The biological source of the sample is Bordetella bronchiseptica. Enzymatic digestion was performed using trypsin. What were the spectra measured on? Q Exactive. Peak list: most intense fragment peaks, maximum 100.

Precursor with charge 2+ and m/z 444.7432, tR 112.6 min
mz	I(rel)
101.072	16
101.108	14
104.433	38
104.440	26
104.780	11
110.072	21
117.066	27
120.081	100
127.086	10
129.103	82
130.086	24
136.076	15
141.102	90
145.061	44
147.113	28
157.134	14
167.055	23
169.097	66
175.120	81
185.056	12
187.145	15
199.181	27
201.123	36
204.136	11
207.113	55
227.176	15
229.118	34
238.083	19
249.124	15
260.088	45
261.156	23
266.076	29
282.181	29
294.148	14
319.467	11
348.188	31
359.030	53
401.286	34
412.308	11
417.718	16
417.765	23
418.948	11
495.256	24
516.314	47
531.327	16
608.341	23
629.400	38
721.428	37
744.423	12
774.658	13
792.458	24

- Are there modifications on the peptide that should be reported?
  No reportable modification.

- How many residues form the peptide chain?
  Residue count: 8.

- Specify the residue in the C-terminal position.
  It is arginine (R).

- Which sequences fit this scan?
  SGDIDLLR
Chance of being right: 99%

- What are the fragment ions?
  175.120: y1 | 516.314: y4 | 260.088: b3 | 145.061: b2 | 629.400: y5 | 401.286: y3 | 117.066: a2 | 744.423: y6

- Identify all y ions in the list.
  y1, y3, y4, y5 and y6.

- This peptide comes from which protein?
  Riboflavin biosynthesis protein (ribF, A0ABR4RCX4), residues 141 to 148.

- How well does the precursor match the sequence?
  The calculated m/z comes out at 444.7429, for an error of +0.7 ppm.

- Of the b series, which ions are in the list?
  b2 and b3.